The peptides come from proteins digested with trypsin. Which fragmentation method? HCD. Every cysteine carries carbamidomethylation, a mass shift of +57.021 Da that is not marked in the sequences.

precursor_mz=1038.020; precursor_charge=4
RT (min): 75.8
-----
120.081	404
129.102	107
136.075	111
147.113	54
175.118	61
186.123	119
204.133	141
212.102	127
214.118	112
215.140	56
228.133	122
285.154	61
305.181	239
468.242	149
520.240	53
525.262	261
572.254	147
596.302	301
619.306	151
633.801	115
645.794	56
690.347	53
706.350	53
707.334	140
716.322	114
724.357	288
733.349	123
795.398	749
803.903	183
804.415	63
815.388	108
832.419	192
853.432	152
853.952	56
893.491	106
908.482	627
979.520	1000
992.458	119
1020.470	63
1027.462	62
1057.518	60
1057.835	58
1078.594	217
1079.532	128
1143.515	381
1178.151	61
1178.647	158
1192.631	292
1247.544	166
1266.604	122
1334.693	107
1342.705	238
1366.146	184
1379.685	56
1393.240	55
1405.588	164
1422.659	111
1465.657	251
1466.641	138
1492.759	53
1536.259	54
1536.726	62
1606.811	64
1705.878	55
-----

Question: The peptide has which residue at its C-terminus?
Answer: Lysine (K)

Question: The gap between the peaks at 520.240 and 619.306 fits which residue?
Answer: Spacing 99.066 -> valine (V), residue mass 99.068.

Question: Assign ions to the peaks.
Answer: y1+ +K 147.113; y2+ +G 204.133; y3+ +T 305.181; y4+ +Y 468.242; y5+ +G 525.262; y6+ +A 596.302; y7+ +Q 724.357; y8+ +A 795.398; y9+ +I 908.482; y10+ +A 979.520; y11+ +V 1078.594; y12+ +N 1192.631; y25++ 1342.705; b5+ 520.240; b6+ +V 619.306; b7+ +N 733.349; b8+ +V 832.419; b13+ 1247.544; b15+ +FA 1465.657; b27++ 1422.659; y1-H2O+ 129.102; y2-H2O+ 186.123; y7-H2O+ 706.350; y7-NH3+ 707.334; b7-NH3+ 716.322; b8-NH3+ 815.388; b22-NH3++ 1143.515; internal-PN 212.102; internal-VN 214.118; internal-NI 228.133; internal-AVN 285.154; Imm-F 120.081; Imm-Y 136.075

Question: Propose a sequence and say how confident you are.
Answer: YGIDAVNVGDEGGFAPNIQDNREGLELLNVAIAQAGYTGK (very strong, 99%)

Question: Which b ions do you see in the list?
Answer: b5, b6, b7, b8, b13, b15 and b27.

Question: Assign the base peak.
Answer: The signal at m/z 979.520 is annotated y10+: the last 10 residues (AIAQAGYTGK), charge 1+.

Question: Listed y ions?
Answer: y1, y2, y3, y4, y5, y6, y7, y8, y9, y10, y11, y12 and y25.

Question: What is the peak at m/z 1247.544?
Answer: What appears at m/z 1247.544 is b13+, namely the first 13 residues (YGIDAVNVGDEGG), charge 1+.